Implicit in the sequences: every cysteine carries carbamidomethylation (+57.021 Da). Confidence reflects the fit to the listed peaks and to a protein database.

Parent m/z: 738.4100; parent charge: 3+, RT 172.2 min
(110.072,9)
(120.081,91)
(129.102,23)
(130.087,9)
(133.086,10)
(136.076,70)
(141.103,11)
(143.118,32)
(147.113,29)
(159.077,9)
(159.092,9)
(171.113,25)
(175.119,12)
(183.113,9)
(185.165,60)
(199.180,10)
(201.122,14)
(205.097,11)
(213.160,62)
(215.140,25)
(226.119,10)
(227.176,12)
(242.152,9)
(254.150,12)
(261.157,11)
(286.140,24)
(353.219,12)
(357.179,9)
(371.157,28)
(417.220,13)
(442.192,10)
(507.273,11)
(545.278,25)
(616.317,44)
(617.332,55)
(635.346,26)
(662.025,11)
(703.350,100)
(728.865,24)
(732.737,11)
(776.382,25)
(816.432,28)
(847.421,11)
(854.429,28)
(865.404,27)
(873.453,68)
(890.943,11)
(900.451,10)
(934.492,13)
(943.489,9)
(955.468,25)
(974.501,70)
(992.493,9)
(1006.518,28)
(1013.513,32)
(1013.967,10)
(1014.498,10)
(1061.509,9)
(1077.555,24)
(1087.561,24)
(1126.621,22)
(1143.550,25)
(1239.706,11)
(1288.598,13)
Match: (ac)-TDAKQKWLLLTGISAQQNR
Est. probability: 98%
Formula: C97H161N29O30 | Intensity explained: 28% | Backbone bonds with an ion: 11 of 18 | From protein: Clathrin heavy chain 1 (CLTC, Q00610) | Position in protein: 158-176 | Taxon: Homo sapiens | Measured neutral mass: 2212.208 Da
Fragment assignments:
703.350	y(6)
974.501	y(9)
873.453	y(8)
616.317	y(5)
816.432	y(7)
545.278	y(4)
1126.621	b(9)
417.220	y(3)
175.119	y(1)
1239.706	b(10)
507.273	b(8) 2+
732.737	precursor-NH3 3+
900.451	b(7)
159.092	Imm-W

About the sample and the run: Sample from Homo sapiens. Protease for the digest: trypsin. Peptide fragmentation: HCD.